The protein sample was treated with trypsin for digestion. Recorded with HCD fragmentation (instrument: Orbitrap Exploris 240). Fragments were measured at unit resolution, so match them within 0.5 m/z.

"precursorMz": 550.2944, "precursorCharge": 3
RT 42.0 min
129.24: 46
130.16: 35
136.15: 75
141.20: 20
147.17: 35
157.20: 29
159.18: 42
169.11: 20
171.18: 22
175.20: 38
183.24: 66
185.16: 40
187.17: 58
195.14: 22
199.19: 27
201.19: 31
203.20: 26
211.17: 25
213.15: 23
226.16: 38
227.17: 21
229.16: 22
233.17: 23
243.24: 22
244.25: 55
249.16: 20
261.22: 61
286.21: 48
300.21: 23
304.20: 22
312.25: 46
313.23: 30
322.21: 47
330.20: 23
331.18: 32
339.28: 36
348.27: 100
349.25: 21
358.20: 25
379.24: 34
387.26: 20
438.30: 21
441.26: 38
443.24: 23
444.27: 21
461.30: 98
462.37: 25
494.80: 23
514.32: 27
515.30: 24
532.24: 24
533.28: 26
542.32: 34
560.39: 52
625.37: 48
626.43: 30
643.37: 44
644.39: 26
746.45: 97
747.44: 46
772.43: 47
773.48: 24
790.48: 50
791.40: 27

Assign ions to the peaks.
immonium Y 136.15; y1 147.17; a2 157.20; b2 185.16; y2 261.22; b3-H2O 304.20; b3 322.21; y3-H2O 330.20; y3 348.27; b4 379.24; b8-H2O++ or y4-H2O 443.24; y4 461.30; y4 M+1 462.37; a5 514.32; b5 542.32; y5 560.39; b6-H2O 625.37; b6 643.37; y7 746.45; y7 M+1 747.44; b7 790.48; b7 M+1 791.40

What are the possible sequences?
- AIHGYTFLGEVLSNK 99%

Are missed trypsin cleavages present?
None present.